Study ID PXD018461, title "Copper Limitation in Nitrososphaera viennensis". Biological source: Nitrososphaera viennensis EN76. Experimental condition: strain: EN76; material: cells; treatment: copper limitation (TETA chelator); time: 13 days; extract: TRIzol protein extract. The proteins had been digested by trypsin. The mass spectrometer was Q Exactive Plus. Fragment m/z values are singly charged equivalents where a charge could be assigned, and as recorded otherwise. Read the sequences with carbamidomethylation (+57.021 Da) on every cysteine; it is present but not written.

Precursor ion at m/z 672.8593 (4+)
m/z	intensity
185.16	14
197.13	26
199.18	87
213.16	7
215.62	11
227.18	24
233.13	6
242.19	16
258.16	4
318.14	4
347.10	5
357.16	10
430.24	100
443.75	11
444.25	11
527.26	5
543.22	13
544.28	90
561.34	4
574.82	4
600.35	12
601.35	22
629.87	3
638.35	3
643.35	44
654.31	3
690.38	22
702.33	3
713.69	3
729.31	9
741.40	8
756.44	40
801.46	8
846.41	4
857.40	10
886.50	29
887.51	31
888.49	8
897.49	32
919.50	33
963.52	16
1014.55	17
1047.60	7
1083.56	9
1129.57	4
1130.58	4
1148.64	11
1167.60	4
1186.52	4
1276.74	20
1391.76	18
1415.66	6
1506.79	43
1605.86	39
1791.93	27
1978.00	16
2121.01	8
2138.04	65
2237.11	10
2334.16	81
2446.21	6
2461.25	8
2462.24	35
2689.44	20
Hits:
#1 IIKPVCGEWVDDKTKYLVNPTGR (confident)
Modifications: only the fixed ones; Chemical formula: C121H194N32O35S; Explained intensity: 76%; Bonds covered: 17 of 22; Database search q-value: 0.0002; From protein: Methionine adenosyltransferase (metK, A0A060HM19); Protein positions: 208-230; Order not fixed by the main ion series: G7-E8, P20-R23
Matched peaks:
- y4, 430.24
- y4²⁺, 215.62
- y5, 544.28
- y6, 643.35
- y7, 756.44
- y8, 919.50
- y9, 1047.60
- y10, 1148.64
- y10²⁺, 574.82
- y11, 1276.74
- y12, 1391.76
- y13, 1506.79
- y14, 1605.86
- y15, 1791.93
- y17, 1978.00
- y18, 2138.04
- y19, 2237.11
- y20, 2334.16
- y21, 2462.24
- b2, 227.18
- b8, 897.49
- b9, 1083.56
- y5-NH3, 527.26
- y11-H2O²⁺, 629.87
- y18-NH3, 2121.01
- a2, 199.18
- internal-LV-CO, 185.16
- internal-PV, 197.13
- internal-LV, 213.16
- internal-IK, 242.19
- internal-CGE, 347.10
- internal-PVC, 357.16
- internal-PVCGE, 543.22
- internal-PVCGEW, 729.31